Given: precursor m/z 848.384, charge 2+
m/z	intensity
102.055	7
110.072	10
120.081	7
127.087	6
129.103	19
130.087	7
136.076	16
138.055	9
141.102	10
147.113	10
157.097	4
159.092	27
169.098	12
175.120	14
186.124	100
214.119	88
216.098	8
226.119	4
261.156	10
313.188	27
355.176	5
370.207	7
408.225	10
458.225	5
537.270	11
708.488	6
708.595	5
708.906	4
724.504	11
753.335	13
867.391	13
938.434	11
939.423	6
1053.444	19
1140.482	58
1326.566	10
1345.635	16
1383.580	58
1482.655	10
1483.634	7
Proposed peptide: NVVGWSDANSEEFNK 99%
Observed mass: 1694.753 Da
Ion assignments:
147.113	y1
261.156	y2
408.225	y3
537.270	y4
753.335	y6
867.391	y7
938.434	y8
1053.444	y9
1140.482	y10
1326.566	y11
1383.580	y12
1482.655	y13
214.119	b2
313.188	b3
370.207	b4
129.103	y1-H2O
130.087	y1-NH3
186.124	a2
157.097	VG internal
102.055	E immonium
120.081	F immonium
159.092	W immonium

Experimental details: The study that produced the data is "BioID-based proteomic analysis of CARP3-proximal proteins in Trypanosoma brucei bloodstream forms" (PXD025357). The sample was obtained from Trypanosoma brucei. Sample details: material: cells; time: bloodstream form. Proteolysis: trypsin. MS used: Q Exactive. The software merged each recognised isotope cluster into one peak at charge 1.